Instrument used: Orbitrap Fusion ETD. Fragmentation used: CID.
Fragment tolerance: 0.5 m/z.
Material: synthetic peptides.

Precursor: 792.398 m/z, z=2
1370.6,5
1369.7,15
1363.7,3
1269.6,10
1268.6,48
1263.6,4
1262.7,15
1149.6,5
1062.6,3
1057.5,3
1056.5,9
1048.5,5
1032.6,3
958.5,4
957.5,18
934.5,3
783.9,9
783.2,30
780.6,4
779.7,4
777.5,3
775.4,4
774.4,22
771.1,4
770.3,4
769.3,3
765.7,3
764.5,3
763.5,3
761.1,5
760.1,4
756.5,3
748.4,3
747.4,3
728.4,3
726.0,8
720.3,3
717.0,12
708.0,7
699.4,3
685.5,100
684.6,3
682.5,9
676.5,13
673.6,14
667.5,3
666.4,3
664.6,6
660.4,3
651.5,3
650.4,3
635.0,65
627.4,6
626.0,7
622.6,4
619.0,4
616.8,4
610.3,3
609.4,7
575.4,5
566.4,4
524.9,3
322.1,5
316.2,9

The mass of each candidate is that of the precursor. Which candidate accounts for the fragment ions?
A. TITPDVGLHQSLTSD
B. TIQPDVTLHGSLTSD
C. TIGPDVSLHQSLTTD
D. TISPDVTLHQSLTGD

Selected: A, TITPDVGLHQSLTSD. Ion matches (b and y): 19 for A, 10 for B, 7 for C and 3 for D.

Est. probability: 99%
Matched peaks:
316.2 → b3+
322.1 → y3+
609.4 → b6-H2O+
610.3 → b6-H2O+ isotope
627.4 → b6+
635.0 → y12++
650.4 → y6+
666.4 → b7-H2O+
673.6 → b13-H2O++
676.5 → y13-H2O++
682.5 → b13++
685.5 → y13++
717.0 → b14-H2O++
726.0 → b14++
769.3 → y7-H2O+
770.3 → y7-NH3+
783.2 → precursor-H2O++
934.5 → b9+
957.5 → y9+
958.5 → y9+ isotope
1056.5 → y10+
1057.5 → y10+ isotope
1062.6 → b10+
1149.6 → b11+
1262.7 → b12+
1263.6 → b12+ isotope
1268.6 → y12+
1269.6 → y12+ isotope
1363.7 → b13+
1369.7 → y13+
1370.6 → y13+ isotope